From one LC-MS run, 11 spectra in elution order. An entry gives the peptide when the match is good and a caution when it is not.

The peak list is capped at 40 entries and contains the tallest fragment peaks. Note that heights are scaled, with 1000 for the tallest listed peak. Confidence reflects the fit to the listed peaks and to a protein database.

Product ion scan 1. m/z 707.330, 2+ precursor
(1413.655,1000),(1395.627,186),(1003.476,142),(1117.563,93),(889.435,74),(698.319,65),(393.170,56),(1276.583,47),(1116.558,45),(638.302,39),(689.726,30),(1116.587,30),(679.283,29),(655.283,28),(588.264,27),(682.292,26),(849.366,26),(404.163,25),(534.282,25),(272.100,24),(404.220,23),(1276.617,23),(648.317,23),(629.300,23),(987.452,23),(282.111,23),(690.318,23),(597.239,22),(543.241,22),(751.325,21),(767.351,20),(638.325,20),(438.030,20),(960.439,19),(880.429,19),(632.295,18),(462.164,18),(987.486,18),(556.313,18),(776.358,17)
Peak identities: {"y3": 404.220, "y6": 776.358, "y7": 889.435, "y8": 1003.476, "y9": 1116.558, "y10": 1276.583, "b5": 638.302, "b6": 767.351, "y5-H2O": 629.300, "b3-H2O": 393.170, "prec-H2O²⁺": 698.319, "prec": 1413.655}
Call: HC[Carbamidomethyl]INLENETQR (0.99)

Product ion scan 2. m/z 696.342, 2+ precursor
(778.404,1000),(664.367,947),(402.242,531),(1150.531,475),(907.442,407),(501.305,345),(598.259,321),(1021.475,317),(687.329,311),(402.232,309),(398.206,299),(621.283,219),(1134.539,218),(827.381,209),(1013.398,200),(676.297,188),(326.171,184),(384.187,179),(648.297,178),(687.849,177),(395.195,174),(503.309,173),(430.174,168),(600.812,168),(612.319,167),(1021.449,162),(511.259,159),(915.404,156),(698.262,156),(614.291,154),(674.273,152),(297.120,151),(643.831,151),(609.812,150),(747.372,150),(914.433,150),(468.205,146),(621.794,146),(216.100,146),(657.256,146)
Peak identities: {"y4": 402.232, "y5": 501.305, "y6": 664.367, "y7": 778.404, "y8": 907.442, "y9": 1021.475, "y9²⁺": 511.259, "y10": 1150.531, "b5-NH3": 468.205, "prec-H2O²⁺": 687.329}
Call: AGIENENYVGPTK (0.99)

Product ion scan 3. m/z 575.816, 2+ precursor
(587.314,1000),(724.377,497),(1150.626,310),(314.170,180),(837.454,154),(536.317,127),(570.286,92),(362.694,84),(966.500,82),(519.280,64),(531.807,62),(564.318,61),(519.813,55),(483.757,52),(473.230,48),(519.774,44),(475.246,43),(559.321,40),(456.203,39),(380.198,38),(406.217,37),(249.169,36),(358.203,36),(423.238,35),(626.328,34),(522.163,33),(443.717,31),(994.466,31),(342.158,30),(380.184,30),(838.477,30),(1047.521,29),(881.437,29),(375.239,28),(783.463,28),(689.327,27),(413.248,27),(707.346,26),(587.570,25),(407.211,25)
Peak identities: {"y3": 375.239, "y5": 587.314, "y6": 724.377, "y6²⁺": 362.694, "y7": 837.454, "y8": 966.500, "y8²⁺": 483.757, "y9²⁺": 519.280, "b3": 314.170, "b5": 564.318, "y3-NH3": 358.203, "y4-NH3": 473.230, "y5-NH3": 570.286, "y6-NH3": 707.346, "y8-NH3²⁺": 475.246, "prec": 1150.626, "ELH internal": 380.198}
Call: LAELHPDISR (0.99)

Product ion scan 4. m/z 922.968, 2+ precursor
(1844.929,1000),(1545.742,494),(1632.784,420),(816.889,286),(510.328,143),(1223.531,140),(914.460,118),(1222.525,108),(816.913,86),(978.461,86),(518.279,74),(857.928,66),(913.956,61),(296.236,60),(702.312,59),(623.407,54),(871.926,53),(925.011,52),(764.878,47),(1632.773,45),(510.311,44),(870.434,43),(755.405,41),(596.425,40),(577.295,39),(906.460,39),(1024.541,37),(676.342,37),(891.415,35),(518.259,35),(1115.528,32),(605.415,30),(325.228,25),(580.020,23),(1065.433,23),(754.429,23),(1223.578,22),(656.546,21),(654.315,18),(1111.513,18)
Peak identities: {"y5": 518.259, "y7": 676.342, "y9": 891.415, "y10": 978.461, "y12": 1222.525, "y15": 1545.742, "y16": 1632.784, "y16²⁺": 816.889, "b5": 510.328, "b6": 623.407, "y15-NH3²⁺": 764.878, "y17-NH3²⁺": 857.928, "prec-H2O²⁺": 913.956, "prec-NH3²⁺": 914.460, "prec": 1844.929, "y12 13C": 1223.531}
Call: IVSPLIDESSQTGGTGQR (0.90)

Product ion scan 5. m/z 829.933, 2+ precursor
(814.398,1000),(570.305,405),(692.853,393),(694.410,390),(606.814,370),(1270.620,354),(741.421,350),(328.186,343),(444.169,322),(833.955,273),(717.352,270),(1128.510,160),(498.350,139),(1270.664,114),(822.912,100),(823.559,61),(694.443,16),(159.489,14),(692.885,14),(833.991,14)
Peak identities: {"y4": 570.305, "b5": 717.352, "b6": 814.398}
Call: FHREFPKFFTFR (0.90)

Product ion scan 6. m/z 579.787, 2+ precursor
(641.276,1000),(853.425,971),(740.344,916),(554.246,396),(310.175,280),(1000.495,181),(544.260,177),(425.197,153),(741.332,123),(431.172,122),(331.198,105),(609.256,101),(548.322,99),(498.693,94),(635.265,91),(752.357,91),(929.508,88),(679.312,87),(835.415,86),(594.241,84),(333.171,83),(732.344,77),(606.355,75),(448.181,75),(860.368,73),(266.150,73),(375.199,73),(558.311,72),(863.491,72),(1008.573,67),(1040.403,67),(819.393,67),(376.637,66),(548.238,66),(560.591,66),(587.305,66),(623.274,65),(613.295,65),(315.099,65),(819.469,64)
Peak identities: {"y2": 310.175, "y3": 425.197, "y4": 554.246, "y5": 641.276, "y6": 740.344, "y7": 853.425, "y8": 1000.495, "y7-H2O": 835.415}
Call: TGFLVSEDYK (0.99)

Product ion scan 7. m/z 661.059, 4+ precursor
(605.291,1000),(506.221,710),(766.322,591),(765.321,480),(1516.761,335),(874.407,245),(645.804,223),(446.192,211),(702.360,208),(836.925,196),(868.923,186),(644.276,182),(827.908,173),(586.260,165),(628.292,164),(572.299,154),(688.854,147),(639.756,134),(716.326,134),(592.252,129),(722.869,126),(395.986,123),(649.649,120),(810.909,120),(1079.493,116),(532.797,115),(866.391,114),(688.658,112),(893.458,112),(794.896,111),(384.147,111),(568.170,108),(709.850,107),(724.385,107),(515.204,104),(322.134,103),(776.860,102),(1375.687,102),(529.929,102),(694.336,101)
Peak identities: {"y4": 506.221, "y5": 605.291, "y6": 765.321, "b5": 644.276, "b9": 1079.493, "b11²⁺": 645.804, "b13": 1516.761}
Call: NTQYHLQGHPNIISC[Carbamidomethyl]LC[Carbamidomethyl]VSEDR (0.90)

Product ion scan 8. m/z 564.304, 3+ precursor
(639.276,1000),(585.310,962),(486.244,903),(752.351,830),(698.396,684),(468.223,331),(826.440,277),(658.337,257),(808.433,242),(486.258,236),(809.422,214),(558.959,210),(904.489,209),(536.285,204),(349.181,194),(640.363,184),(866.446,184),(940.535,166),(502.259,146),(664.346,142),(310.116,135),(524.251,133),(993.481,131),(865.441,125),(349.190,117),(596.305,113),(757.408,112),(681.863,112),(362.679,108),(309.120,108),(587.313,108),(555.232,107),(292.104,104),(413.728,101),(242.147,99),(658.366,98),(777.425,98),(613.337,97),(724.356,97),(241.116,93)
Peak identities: {"y3": 349.181, "y4": 486.244, "y5": 585.310, "y6": 698.396, "y7": 826.440, "y7²⁺": 413.728, "b5": 524.251, "b6": 639.276, "b7": 752.351, "b8": 865.441, "b9": 993.481, "y4-H2O": 468.223, "y7-H2O": 808.433, "y7-NH3": 809.422, "IQ internal": 242.147, "HGD internal": 310.116}
Call: DTLHGDIIQLVHSSR (0.99)

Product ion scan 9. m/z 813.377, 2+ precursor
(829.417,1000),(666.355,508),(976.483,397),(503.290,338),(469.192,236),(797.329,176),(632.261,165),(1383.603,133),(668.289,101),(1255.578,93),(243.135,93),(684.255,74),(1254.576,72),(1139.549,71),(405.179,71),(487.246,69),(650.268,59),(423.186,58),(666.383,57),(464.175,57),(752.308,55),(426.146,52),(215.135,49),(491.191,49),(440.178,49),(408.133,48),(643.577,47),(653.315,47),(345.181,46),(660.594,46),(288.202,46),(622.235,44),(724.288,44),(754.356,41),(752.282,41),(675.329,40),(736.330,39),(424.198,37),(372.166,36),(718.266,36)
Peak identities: {"y2": 288.202, "y4": 503.290, "y5": 666.355, "y6": 829.417, "y7": 976.483, "y8": 1139.549, "y9": 1254.576, "y10": 1383.603, "b2": 243.135, "b5": 650.268, "b6": 797.329, "b4-H2O": 469.192, "b5-H2O": 632.261, "a2": 215.135, "y9 13C": 1255.578}
Call: ELEDYFYYSQIR (0.99)

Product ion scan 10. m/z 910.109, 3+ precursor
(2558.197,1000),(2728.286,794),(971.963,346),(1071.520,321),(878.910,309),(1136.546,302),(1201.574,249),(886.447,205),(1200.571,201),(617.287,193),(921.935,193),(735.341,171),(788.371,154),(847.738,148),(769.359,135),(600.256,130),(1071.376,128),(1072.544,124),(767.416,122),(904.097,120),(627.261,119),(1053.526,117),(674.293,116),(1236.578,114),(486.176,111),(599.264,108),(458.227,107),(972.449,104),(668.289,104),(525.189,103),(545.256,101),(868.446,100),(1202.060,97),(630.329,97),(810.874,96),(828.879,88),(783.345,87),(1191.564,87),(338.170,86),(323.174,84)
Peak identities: {"y6": 735.341, "y14²⁺": 828.879, "y16²⁺": 921.935, "y19²⁺": 1071.520, "y21²⁺": 1200.571, "y23": 2558.197, "b5": 458.227, "b7": 674.293, "b9": 886.447, "b11": 1072.544, "y21-H2O²⁺": 1191.564, "b8-H2O": 769.359, "b9-H2O": 868.446, "prec-H2O³⁺": 904.097, "prec": 2728.286}
Call: GLSAEESLVSVSTEDTLFQKEEDSK (0.90)

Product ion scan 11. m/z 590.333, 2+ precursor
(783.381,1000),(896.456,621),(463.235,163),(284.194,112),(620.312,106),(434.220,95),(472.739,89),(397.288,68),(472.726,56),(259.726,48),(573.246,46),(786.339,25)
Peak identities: {"y6": 783.381, "y7": 896.456, "b3": 284.194, "b4": 397.288}
Call: LIGIKDMYAR (0.60)

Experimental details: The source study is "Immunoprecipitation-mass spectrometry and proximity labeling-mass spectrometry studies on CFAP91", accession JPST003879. The specimen is from Mus musculus. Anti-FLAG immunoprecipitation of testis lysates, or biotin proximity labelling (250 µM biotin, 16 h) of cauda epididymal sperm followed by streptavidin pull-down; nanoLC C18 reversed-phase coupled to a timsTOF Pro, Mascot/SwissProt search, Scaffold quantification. Sample conditions: method: nanoLC-MS/MS, timsTOF Pro. The proteins had been digested by trypsin.